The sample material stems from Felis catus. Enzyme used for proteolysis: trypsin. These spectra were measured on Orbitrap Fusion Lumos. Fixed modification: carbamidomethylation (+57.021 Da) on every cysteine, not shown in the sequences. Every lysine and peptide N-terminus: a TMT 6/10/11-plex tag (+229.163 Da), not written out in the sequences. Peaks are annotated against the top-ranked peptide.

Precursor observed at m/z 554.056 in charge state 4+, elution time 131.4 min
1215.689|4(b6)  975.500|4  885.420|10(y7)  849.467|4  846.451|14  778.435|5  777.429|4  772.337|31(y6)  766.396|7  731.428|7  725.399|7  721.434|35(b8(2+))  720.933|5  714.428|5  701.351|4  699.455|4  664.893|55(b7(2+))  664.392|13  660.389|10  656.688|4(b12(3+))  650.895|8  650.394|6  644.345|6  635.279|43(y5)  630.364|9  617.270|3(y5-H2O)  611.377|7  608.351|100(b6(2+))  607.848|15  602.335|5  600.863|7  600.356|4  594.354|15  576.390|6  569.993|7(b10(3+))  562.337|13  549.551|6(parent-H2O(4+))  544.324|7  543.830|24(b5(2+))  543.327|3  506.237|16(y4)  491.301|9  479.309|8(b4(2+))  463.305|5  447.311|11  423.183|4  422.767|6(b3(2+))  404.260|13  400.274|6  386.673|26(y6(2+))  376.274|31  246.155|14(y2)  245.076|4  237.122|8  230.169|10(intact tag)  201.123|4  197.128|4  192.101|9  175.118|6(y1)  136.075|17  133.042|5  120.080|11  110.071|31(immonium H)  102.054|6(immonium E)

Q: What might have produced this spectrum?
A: KQELEEILHEMEAR - high, 99%

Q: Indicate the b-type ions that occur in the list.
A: b3, b4, b5, b6, b7, b8, b10 and b12.

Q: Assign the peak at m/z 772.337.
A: Peak m/z 772.337 -> y6: the last 6 residues (HEMEAR), charge 1+.

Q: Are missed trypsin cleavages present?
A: Total missed: 1 (after K1).